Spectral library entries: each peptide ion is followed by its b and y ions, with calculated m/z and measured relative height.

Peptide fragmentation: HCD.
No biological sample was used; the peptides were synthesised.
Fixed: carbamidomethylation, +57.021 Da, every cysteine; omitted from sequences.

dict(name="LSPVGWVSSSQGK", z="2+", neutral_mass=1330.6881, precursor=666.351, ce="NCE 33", ms2={1218.61: (2.0, "y12"), 1131.58: (14.0, "y11"), 1034.53: (21.0, "y10"), 935.46: (100.0, "y9"), 878.44: (21.0, "y8"), 692.36: (46.0, "y7"), 640.35: (2.0, "b6"), 609.81: (6.0, "y12++"), 593.29: (54.0, "y6"), 566.29: (59.0, "y11++"), 506.26: (13.0, "y5"), 454.27: (2.0, "b5"), 419.22: (10.0, "y4"), 397.24: (2.0, "b4"), 332.19: (6.0, "y3"), 298.18: (2.0, "b3"), 204.13: (9.0, "y2"), 201.12: (10.0, "b2"), 147.11: (8.0, "y1")})

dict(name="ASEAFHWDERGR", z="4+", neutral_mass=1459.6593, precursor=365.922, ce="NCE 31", ms2={818.39: (3.0, "y6"), 651.80: (4.0, "y10++"), 643.28: (3.0, "b6"), 632.31: (3.0, "y5"), 587.28: (39.0, "y9++"), 551.76: (25.0, "y8++"), 517.28: (8.0, "y4"), 478.23: (40.0, "y7++"), 463.88: (1.0, "y11+++"), 409.70: (31.0, "y6++"), 391.86: (4.0, "y9+++"), 388.24: (3.0, "y3"), 368.18: (5.0, "y8+++"), 319.15: (12.0, "y7+++"), 316.66: (5.0, "y5++"), 288.12: (6.0, "b3"), 259.15: (100.0, "y4++"), 232.14: (10.0, "y2"), 194.62: (8.0, "y3++"), 175.12: (6.0, "y1"), 159.08: (5.0, "b2"), 130.09: (3.0, "y3+++")})

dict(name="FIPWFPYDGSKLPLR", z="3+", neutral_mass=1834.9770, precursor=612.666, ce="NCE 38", ms2={1292.70: (12.0, "y11"), 1145.63: (69.0, "y10"), 1048.58: (28.0, "y9"), 885.52: (37.0, "y8"), 770.49: (49.0, "y7"), 739.89: (2.0, "y12++"), 713.47: (9.0, "y6"), 646.85: (34.0, "y11++"), 626.43: (14.0, "y5"), 573.32: (100.0, "y10++"), 524.79: (17.0, "y9++"), 498.34: (31.0, "y4"), 443.26: (9.0, "y8++"), 385.75: (11.0, "y7++"), 385.26: (54.0, "y3"), 357.24: (1.0, "y6++"), 313.72: (2.0, "y5++"), 288.20: (2.0, "y2"), 261.16: (6.0, "b2"), 175.12: (19.0, "y1")})

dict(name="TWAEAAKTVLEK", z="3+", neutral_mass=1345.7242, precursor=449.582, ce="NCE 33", ms2={1059.60: (6.0, "y10"), 988.57: (12.0, "y9"), 859.52: (32.0, "y8"), 788.49: (23.0, "y7"), 717.45: (19.0, "y6"), 623.35: (15.0, "y11++"), 589.36: (30.0, "y5"), 536.30: (2.0, "b10++"), 530.31: (100.0, "y10++"), 494.79: (21.0, "y9++"), 488.31: (11.0, "y4"), 430.27: (34.0, "y8++"), 394.75: (5.0, "y7++"), 389.24: (17.0, "y3"), 359.23: (4.0, "y6++"), 359.17: (3.0, "b3"), 288.13: (29.0, "b2"), 276.16: (16.0, "y2"), 147.11: (37.0, "y1")})

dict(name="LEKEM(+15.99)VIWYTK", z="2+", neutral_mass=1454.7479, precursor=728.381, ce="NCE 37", ms2={1213.63: (4.0, "y9"), 1085.53: (8.0, "y8"), 956.49: (7.0, "y7"), 859.46: (12.0, "b7"), 809.46: (10.0, "y6"), 746.38: (20.0, "b6"), 710.39: (30.0, "y5"), 647.31: (10.0, "b5"), 607.32: (11.0, "y9++"), 597.30: (60.0, "y4"), 500.27: (20.0, "b4"), 411.22: (58.0, "y3"), 371.23: (6.0, "b3"), 324.16: (3.0, "b5++"), 248.16: (100.0, "y2"), 243.13: (18.0, "b2"), 147.11: (61.0, "y1")})

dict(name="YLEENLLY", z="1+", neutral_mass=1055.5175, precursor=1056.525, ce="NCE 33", ms2={875.45: (9.0, "b7"), 762.37: (88.0, "b6"), 649.28: (56.0, "b5"), 535.24: (42.0, "b4"), 406.20: (60.0, "b3"), 295.17: (16.0, "y2"), 277.15: (100.0, "b2"), 182.08: (2.0, "y1")})

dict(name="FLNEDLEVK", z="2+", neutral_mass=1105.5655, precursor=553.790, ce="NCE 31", ms2={959.50: (18.0, "y8"), 846.42: (100.0, "y7"), 732.38: (17.0, "y6"), 603.33: (13.0, "y5"), 488.31: (13.0, "y4"), 375.22: (8.0, "y3"), 261.16: (18.0, "b2"), 246.18: (15.0, "y2"), 147.11: (8.0, "y1")})

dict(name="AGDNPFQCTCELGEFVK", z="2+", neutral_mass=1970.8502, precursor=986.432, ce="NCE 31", ms2={1614.73: (29.0, "y13"), 1517.68: (25.0, "y12"), 1370.61: (46.0, "y11"), 1242.55: (100.0, "y10"), 1082.52: (62.0, "y9"), 981.47: (39.0, "y8"), 821.44: (19.0, "y7"), 807.87: (53.0, "y13++"), 730.32: (16.0, "b7"), 692.40: (34.0, "y6"), 602.26: (17.0, "b6"), 579.31: (74.0, "y5"), 522.29: (16.0, "y4"), 455.19: (18.0, "b5"), 393.25: (49.0, "y3"), 358.14: (40.0, "b4"), 246.18: (31.0, "y2"), 244.09: (23.0, "b3"), 147.11: (37.0, "y1"), 129.07: (9.0, "b2")})

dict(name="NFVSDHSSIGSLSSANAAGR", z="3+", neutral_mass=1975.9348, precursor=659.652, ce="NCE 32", ms2={1277.64: (4.0, "y14"), 1244.59: (1.0, "b12"), 1190.61: (4.0, "y13"), 1131.51: (16.0, "b11"), 1044.47: (10.0, "b10"), 990.50: (22.0, "y11"), 987.45: (8.0, "b9"), 933.47: (5.0, "y10"), 874.37: (12.0, "b8"), 873.41: (2.0, "b18++"), 858.42: (11.0, "y18++"), 846.44: (10.0, "y9"), 808.88: (7.0, "y17++"), 787.34: (6.0, "b7"), 765.37: (2.0, "y16++"), 733.36: (100.0, "y8"), 707.86: (4.0, "y15++"), 700.30: (4.0, "b6"), 646.33: (54.0, "y7"), 566.26: (2.0, "b11++"), 559.29: (34.0, "y6"), 522.74: (2.0, "b10++"), 488.26: (32.0, "y5"), 374.21: (13.0, "y4"), 367.18: (1.0, "y8++"), 361.19: (11.0, "b3"), 303.18: (13.0, "y3"), 262.12: (20.0, "b2"), 232.14: (6.0, "y2"), 175.12: (8.0, "y1")})

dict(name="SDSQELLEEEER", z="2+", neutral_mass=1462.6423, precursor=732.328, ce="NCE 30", ms2={1261.59: (10.0, "y10"), 1174.56: (8.0, "y9"), 1046.50: (65.0, "y8"), 917.46: (79.0, "y7"), 804.37: (100.0, "y6"), 773.37: (3.0, "b7"), 691.29: (78.0, "y5"), 660.28: (10.0, "b6"), 587.78: (1.0, "y9++"), 562.25: (29.0, "y4"), 547.20: (17.0, "b5"), 459.23: (1.0, "y7++"), 433.20: (15.0, "y3"), 418.16: (8.0, "b4"), 304.16: (14.0, "y2"), 290.10: (6.0, "b3"), 203.07: (24.0, "b2"), 175.12: (10.0, "y1")})

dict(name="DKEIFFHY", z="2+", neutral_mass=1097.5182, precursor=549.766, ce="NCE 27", ms2={917.45: (7.0, "b7"), 855.40: (100.0, "y6"), 780.39: (22.0, "b6"), 726.36: (60.0, "y5"), 633.32: (6.0, "b5"), 613.28: (51.0, "y4"), 492.25: (43.0, "y7++"), 486.26: (16.0, "b4"), 466.21: (21.0, "y3"), 459.23: (33.0, "b7++"), 373.17: (36.0, "b3"), 319.14: (48.0, "y2"), 244.13: (33.0, "b2"), 182.08: (10.0, "y1")})

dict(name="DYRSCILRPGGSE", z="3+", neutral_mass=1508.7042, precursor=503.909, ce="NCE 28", ms2={908.43: (1.0, "b7"), 828.46: (6.0, "y8"), 795.35: (13.0, "b6"), 715.37: (38.0, "y7"), 697.85: (1.0, "y12++"), 682.26: (11.0, "b5"), 681.83: (100.0, "b12++"), 638.32: (65.0, "b11++"), 616.31: (11.0, "y11++"), 609.81: (9.0, "b10++"), 602.29: (20.0, "y6"), 581.30: (6.0, "b9++"), 532.77: (44.0, "b8++"), 522.23: (3.0, "b4"), 446.19: (17.0, "y5"), 435.20: (3.0, "b3"), 398.18: (2.0, "b6++"), 341.63: (10.0, "b5++"), 279.10: (1.0, "b2"), 235.09: (13.0, "y2"), 148.06: (45.0, "y1")})

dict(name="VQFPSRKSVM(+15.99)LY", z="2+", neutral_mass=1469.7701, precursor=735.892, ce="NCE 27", ms2={1371.71: (1.0, "y11"), 1243.65: (30.0, "y10"), 1176.62: (4.0, "b10"), 1096.58: (49.0, "y9"), 1029.58: (14.0, "b9"), 999.53: (4.0, "y8"), 930.52: (5.0, "b8"), 912.50: (2.0, "y7"), 843.48: (6.0, "b7"), 756.40: (2.0, "y6"), 715.39: (2.0, "b6"), 686.36: (16.0, "y11++"), 645.36: (15.0, "b11++"), 622.33: (39.0, "y10++"), 588.81: (11.0, "b10++"), 548.79: (14.0, "y9++"), 541.27: (1.0, "y4"), 515.30: (2.0, "b9++"), 442.20: (8.0, "y3"), 375.20: (19.0, "b3"), 295.17: (6.0, "y2"), 228.13: (100.0, "b2"), 182.08: (4.0, "y1")})